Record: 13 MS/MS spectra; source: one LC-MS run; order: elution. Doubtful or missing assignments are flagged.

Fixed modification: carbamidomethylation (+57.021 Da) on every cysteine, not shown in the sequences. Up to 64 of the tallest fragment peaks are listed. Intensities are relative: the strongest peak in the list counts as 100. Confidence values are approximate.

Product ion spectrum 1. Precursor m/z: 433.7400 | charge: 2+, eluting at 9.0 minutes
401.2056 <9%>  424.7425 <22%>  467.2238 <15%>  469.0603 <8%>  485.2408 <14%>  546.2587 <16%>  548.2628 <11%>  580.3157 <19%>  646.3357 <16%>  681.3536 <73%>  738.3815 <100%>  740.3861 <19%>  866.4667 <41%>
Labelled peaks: 467.22 [y3 +EYR], 580.32 [y4 +L], 681.35 [y5 +T], 738.38 [y6 +G], 424.74 [p-H2O²⁺], 401.21 [internal GTLE]
Proposed peptide: KGTLEYR (0.99)
Calculated mass: 865.4658 Da
Explained intensity: 66%
Species: Flavobacterium johnsoniae
Precursor neutral mass: 865.465 Da

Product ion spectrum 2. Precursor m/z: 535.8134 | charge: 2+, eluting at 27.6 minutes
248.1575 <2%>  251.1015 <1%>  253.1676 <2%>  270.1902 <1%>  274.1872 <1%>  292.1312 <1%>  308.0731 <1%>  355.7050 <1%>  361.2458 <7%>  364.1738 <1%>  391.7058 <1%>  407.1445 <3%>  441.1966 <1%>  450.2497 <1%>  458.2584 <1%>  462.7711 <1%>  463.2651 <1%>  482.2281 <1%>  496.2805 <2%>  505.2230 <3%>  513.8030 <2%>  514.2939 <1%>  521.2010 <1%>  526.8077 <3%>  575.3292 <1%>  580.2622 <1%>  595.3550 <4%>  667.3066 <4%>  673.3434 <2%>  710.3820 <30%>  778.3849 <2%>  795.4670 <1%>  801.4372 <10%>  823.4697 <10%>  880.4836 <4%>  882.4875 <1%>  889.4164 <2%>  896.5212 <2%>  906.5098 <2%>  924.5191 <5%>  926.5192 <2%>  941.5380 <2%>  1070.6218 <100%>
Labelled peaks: 248.16 [y2 +TK], 361.25 [y3 +I], 575.33 [y5 +VD], 801.44 [y7 +PE], 270.19 [b2 +LR], 496.28 [b4 +PE], 595.36 [b5 +V], 710.38 [b6 +D], 823.47 [b7 +I], 924.52 [b8 +T], 458.26 [y4-H2O], 253.17 [b2-NH3], 906.51 [b8-H2O], 795.47 [a7], 896.52 [a8], 526.81 [p-H2O²⁺], 1070.62 [p], 441.20 [internal PEVD]
Proposed peptide: LRPEVDITK (0.99)
Calculated mass: 1069.6132 Da
Explained intensity: 82%
Precursor neutral mass: 1069.612 Da

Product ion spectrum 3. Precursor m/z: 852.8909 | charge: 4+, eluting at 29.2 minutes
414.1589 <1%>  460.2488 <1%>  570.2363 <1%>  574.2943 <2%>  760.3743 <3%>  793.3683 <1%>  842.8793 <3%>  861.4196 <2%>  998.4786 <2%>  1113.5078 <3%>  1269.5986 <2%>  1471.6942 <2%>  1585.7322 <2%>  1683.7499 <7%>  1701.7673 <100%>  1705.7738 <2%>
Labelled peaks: no ion series assigned
Proposed peptide: unidentified
Precursor neutral mass: 3407.534 Da

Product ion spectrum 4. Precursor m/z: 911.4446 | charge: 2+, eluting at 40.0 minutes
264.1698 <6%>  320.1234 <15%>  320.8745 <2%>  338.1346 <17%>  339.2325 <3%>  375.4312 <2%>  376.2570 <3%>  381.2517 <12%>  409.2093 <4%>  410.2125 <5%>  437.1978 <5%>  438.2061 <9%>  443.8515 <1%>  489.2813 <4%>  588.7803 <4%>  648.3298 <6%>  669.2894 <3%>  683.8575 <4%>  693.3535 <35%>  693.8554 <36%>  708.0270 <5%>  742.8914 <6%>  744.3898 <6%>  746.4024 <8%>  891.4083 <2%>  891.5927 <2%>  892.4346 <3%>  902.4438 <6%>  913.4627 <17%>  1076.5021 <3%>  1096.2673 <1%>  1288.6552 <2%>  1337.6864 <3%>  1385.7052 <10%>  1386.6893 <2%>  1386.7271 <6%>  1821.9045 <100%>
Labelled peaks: 489.28 [y4], 891.41 [y8], 1076.50 [y10 +AN], 1288.66 [y12 +LV], 1385.71 [y13 +P], 693.35 [y13²⁺], 742.89 [y14²⁺ +V], 338.13 [b3 +SSY], 437.20 [b4 +V], 746.40 [b7 +PLV], 320.12 [b3-H2O], 913.46 [b9-H2O], 409.21 [a4], 902.44 [p-H2O²⁺], 1821.90 [p], 381.25 [internal PLVA], 693.86 [y13²⁺ M+1]
Proposed peptide: SSYVPLVANDSAEN(deam)KAR (0.70)
Precursor neutral mass: 1820.875 Da

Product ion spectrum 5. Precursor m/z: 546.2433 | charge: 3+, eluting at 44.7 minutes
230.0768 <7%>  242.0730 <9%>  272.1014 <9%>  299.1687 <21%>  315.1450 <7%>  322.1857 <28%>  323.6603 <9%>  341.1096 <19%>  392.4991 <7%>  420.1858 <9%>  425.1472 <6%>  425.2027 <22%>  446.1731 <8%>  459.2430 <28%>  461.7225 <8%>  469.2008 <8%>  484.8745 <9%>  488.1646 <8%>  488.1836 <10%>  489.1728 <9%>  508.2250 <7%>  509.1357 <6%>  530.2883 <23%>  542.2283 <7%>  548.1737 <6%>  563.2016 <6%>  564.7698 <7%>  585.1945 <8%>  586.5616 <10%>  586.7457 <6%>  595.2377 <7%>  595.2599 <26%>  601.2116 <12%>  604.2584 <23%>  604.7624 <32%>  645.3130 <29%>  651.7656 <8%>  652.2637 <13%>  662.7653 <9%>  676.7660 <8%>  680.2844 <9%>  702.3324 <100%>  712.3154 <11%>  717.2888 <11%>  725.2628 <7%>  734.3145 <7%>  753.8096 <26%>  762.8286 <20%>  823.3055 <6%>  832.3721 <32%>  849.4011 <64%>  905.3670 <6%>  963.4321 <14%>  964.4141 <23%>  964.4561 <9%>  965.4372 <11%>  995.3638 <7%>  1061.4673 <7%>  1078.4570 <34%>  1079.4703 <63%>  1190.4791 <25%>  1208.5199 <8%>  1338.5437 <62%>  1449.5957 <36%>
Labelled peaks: 322.19 [y2 +FR], 459.24 [y3 +H], 530.29 [y4 +A], 645.31 [y5 +D], 702.33 [y6 +G], 849.40 [y7 +F], 425.20 [y7²⁺], 964.41 [y8 +N(deam)], 1078.46 [y9 +N], 604.26 [y10²⁺ +E], 1338.54 [y11 +M], 299.17 [b3 +IGQ], 832.37 [y7-NH3], 1190.48 [y10-NH3], 595.26 [y10-H2O²⁺], 1449.60 [y12-NH3], 753.81 [y13-NH3²⁺], 542.23 [b5-NH3], 230.08 [internal NN(deam)], 604.76 [y10²⁺ M+1]
Proposed peptide: IGQMENN(deam)FGDAHFR (0.85); alternatively IGQMEN(deam)NFGDAHFR (0.15)
Too few site-determining ions to place the modification firmly.
Calculated mass: 1635.7100 Da
Explained intensity: 59%
Species: Flavobacterium johnsoniae
Precursor neutral mass: 1635.708 Da

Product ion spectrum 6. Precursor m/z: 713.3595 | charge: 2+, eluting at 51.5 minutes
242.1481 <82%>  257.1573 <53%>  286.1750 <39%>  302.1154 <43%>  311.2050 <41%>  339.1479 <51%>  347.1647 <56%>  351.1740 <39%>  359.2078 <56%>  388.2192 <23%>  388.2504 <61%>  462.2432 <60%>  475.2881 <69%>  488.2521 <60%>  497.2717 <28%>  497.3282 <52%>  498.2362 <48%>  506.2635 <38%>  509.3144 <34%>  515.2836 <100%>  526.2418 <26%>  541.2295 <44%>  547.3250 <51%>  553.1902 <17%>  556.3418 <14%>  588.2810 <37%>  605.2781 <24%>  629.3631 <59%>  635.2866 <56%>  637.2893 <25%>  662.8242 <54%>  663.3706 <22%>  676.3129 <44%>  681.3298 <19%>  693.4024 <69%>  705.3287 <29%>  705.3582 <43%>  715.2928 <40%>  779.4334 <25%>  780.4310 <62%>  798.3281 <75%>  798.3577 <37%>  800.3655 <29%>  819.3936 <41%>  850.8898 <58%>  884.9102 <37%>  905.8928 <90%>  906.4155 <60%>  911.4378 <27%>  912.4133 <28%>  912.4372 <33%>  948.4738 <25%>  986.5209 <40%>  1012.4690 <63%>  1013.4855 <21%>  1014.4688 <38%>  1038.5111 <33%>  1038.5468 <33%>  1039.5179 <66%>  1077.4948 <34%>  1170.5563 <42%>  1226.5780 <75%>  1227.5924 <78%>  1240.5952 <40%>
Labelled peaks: 388.25 [y3 +QLK], 475.29 [y4 +S], 693.40 [y6 +FA], 780.43 [y7 +S], 1039.52 [y10 +SN(deam)G], 1170.56 [y11 +M], 1227.59 [y12 +G], 605.28 [y12-H2O²⁺]
Proposed peptide: VVGMSN(deam)GSFASQLK (0.65); alternatively TAIQTLYPM(ox)TDR (0.15)
The evidence is split between these peptides.
Precursor neutral mass: 1424.704 Da

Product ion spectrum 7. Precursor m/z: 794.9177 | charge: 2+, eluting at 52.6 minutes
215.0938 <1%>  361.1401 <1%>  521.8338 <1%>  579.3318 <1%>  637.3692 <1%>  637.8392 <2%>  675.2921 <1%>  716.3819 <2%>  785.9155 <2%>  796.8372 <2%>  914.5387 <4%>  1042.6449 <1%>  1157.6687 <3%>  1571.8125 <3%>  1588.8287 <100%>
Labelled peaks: 914.54 [y9], 1042.64 [y10 +K], 1157.67 [y11 +D], 579.33 [y11²⁺], 675.29 [b7], 785.92 [p-H2O²⁺], 1588.83 [p]
Proposed peptide: ASGTN(deam)DKAGSALNLLR (0.55)
Precursor neutral mass: 1587.821 Da

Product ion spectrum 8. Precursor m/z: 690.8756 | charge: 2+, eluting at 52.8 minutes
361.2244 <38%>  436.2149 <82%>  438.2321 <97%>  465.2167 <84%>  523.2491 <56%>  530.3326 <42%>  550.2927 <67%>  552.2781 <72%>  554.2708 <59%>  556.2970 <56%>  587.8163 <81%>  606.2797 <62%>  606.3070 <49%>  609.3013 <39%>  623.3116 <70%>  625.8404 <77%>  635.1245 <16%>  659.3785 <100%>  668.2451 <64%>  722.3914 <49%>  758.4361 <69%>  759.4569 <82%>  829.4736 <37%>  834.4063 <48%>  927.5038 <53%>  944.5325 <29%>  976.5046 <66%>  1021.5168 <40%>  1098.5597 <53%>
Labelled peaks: 530.33 [y6], 659.38 [y7 +E], 758.44 [y8 +V], 829.47 [y9 +A], 556.30 [y12²⁺ +ANN(-nh3)], 552.28 [b6], 623.31 [b7 +A], 722.39 [b8 +V], 1021.52 [b11 +EAV], 438.23 [b5-NH3], 606.28 [b7-NH3], 834.41 [b9-NH3]
Proposed peptide: GIVANN(-nh3)AVEAVAAAK (0.40); alternatively GIVAN(-nh3)NAVEAVAAAK (0.30)
Too few site-determining ions to place the modification firmly.
Precursor neutral mass: 1379.737 Da

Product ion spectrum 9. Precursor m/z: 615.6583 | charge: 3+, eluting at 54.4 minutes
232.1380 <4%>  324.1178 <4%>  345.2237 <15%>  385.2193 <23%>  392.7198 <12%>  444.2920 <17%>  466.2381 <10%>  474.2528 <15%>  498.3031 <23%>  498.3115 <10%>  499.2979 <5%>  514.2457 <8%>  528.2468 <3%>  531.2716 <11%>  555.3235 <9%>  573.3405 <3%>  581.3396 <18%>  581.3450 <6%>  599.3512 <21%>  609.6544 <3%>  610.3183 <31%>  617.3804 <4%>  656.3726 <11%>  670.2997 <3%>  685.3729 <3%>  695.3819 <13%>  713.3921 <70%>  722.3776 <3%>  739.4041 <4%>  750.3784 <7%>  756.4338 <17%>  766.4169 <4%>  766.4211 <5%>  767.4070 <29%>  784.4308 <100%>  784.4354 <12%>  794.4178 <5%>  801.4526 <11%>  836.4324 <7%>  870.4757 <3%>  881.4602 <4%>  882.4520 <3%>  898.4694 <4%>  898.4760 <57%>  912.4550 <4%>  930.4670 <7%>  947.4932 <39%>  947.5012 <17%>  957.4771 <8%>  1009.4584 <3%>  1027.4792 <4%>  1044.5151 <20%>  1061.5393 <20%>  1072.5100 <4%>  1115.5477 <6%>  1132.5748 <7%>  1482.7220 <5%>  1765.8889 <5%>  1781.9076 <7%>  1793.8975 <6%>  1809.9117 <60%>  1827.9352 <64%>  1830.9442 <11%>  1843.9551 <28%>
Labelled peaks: 232.14 [y2 +GR], 345.22 [y3 +L], 444.29 [y4 +V], 573.34 [y5 +E], 656.37 [y6 +T(-h2o)], 947.49 [y8 +YQ], 474.25 [y8²⁺], 1132.57 [y10 +AN], 385.22 [b3 +RLD], 498.30 [b4 +I], 599.35 [b5 +T], 713.39 [b6 +N], 784.43 [b7 +A], 392.72 [b7²⁺], 898.48 [b8 +N], 1061.54 [b9 +Y], 531.27 [b9²⁺], 555.32 [y5-H2O], 930.47 [y8-NH3], 1115.55 [y10-NH3], 581.34 [b5-H2O], 695.38 [b6-H2O], 766.42 [b7-H2O], 767.41 [b7-NH3], 1044.52 [b9-NH3], 1482.72 [b13-H2O], 756.43 [a7], 870.48 [a8], 609.65 [p-H2O³⁺]
Proposed peptide: RLDITNANYQT(-h2o)EVLGR (0.70); alternatively RLDITNANYQTE(-h2o)VLGR (0.15)
Too few site-determining ions to place the modification firmly.
Species: Flavobacterium johnsoniae
Precursor neutral mass: 1843.953 Da

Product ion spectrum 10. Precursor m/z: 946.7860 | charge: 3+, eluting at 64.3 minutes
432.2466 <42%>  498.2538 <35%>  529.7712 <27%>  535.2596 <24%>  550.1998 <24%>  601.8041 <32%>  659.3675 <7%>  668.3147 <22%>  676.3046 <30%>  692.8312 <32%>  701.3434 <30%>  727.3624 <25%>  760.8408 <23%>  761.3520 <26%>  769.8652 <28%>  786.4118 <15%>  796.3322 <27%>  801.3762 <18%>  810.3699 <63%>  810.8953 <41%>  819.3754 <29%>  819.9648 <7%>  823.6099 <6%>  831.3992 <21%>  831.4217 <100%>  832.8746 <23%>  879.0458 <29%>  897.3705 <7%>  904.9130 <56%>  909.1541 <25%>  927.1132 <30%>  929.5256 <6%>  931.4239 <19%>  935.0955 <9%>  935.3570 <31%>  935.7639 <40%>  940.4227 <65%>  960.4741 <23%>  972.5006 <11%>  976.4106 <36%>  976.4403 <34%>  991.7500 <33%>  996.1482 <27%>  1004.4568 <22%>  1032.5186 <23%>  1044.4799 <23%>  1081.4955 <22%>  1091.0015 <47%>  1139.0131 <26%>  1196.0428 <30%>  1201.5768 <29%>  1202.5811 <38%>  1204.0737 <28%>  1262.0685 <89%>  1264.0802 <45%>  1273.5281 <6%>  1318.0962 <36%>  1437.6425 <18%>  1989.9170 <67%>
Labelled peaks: 432.25 [y4], 659.37 [y6 +QV], 831.42 [y8 +N(deam)G], 1201.58 [y12], 701.34 [y14²⁺ +TV], 1437.64 [b14], 769.87 [b15²⁺ +T], 819.38 [b16²⁺ +V], 904.91 [b18²⁺ +GN], 940.42 [b19²⁺ +A], 1004.46 [b20²⁺ +Q], 1204.07 [b24²⁺], 1318.10 [b26²⁺ +DL], 692.83 [y14-NH3²⁺], 535.26 [b6-H2O], 760.84 [b15-H2O²⁺], 810.37 [b16-H2O²⁺], 931.42 [b19-H2O²⁺], 1989.92 [b20-H2O], 1081.50 [b22-H2O²⁺], 1202.58 [y12 M+1]
Proposed peptide: SLGSAHTAVFYDGMTVGNAQN(deam)GQVDLGK (0.70)
Precursor neutral mass: 2837.336 Da

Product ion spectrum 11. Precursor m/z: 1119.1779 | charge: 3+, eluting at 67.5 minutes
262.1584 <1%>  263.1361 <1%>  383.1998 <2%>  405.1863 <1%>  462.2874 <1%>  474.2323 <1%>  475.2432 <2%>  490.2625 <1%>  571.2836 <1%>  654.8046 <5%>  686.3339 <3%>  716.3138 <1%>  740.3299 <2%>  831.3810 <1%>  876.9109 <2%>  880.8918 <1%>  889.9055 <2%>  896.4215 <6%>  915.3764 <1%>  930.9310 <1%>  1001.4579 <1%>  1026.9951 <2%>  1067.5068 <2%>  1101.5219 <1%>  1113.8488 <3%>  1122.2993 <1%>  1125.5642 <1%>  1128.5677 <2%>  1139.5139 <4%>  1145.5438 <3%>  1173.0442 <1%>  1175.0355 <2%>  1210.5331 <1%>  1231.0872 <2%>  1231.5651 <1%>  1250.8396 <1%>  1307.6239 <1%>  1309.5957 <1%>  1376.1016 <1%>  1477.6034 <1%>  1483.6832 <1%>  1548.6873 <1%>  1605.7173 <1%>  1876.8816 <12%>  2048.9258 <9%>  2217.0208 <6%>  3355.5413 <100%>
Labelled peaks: 571.28 [y5], 896.42 [y8 +PNN], 1139.51 [y11 +AGN(deam)], 1210.53 [y12 +A], 1307.62 [y13 +P], 740.33 [y15²⁺ +GD], 490.26 [b4], 1876.88 [b15], 2048.93 [b17 +GD], 2217.02 [b19 +PA], 1173.04 [b21²⁺ +AG], 880.89 [b14-NH3²⁺], 3355.54 [p]
Proposed peptide: LNYVNQNYKDYSQFVGDPAAGN(deam)PNNFYGGK (0.85)
Calculated mass: 3354.5218 Da
Explained intensity: 73%
Species: Flavobacterium johnsoniae
Precursor neutral mass: 3354.512 Da

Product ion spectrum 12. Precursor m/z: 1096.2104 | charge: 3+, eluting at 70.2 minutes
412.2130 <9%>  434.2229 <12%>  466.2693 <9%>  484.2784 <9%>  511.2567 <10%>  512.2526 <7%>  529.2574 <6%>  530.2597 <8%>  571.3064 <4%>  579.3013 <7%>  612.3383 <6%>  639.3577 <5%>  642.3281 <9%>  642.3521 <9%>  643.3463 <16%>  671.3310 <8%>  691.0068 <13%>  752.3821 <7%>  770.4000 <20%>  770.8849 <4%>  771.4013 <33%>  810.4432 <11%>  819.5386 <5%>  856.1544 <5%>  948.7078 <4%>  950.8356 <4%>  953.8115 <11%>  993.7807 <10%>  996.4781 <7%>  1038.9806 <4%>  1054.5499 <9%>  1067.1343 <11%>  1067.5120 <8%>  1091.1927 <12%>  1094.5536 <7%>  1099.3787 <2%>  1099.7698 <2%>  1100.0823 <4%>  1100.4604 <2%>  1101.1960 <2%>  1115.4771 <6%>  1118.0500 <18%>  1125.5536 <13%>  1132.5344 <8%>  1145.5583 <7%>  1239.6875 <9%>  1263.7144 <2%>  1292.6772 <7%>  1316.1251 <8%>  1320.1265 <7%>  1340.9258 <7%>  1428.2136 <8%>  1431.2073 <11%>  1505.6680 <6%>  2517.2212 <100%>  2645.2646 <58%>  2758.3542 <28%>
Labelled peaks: 434.22 [y4], 1118.05 [y21²⁺], 2517.22 [y24 +PNA], 2645.26 [y25 +Q], 2758.35 [y26 +L], 529.26 [b6], 642.35 [b7 +L], 770.40 [b8 +Q], 530.26 [y10-H2O²⁺], 996.48 [y18-H2O²⁺], 511.26 [b6-H2O], 752.38 [b8-H2O]
Proposed peptide: SAN(deam)GVVLQPNAAPGDIIYVNTNGDDKIDATDK (0.55)
Precursor neutral mass: 3285.609 Da

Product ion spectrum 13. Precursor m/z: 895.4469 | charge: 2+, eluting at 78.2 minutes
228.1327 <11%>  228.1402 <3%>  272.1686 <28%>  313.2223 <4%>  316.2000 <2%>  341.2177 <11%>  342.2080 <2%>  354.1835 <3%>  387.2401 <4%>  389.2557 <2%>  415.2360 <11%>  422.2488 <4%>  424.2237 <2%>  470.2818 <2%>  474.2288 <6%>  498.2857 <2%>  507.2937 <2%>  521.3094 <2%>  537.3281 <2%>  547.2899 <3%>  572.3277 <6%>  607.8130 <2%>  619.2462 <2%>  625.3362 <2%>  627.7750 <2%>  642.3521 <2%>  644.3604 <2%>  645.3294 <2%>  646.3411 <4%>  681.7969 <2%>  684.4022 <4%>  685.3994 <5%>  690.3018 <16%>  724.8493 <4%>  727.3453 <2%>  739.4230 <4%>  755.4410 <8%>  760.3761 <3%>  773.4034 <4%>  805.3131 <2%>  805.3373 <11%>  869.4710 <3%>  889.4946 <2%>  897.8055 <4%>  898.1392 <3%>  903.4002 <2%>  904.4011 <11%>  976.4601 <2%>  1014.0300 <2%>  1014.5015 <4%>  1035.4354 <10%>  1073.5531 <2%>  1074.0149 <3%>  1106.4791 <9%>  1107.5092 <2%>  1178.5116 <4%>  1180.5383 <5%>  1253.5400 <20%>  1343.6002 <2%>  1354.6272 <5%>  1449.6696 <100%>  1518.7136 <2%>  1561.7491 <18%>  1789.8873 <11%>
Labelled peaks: 272.17 [y2 +PR], 474.23 [y4 +SD], 690.30 [y6 +TN(deam)], 805.34 [y7 +D], 904.40 [y8 +V], 1035.44 [y9 +M], 1106.48 [y10 +A], 1253.54 [y11 +F], 1449.67 [y13 +PV], 228.13 [b2 +LN], 341.22 [b3 +I], 684.40 [b6 +PVF], 755.44 [b7 +A], 1518.71 [b14], 869.47 [b8-NH3], 313.22 [a3]
Proposed peptide: LNIPVFAMVDTN(deam)SDPR (0.98)
Calculated mass: 1788.8716 Da
Explained intensity: 60%
Species: Flavobacterium johnsoniae
Precursor neutral mass: 1788.879 Da

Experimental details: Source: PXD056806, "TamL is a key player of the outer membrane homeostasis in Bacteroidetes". The sample comes from Flavobacterium johnsoniae. Recorded for this sample: medium: CYE medium. Proteolysis: trypsin. Instrument used: timsTOF Pro.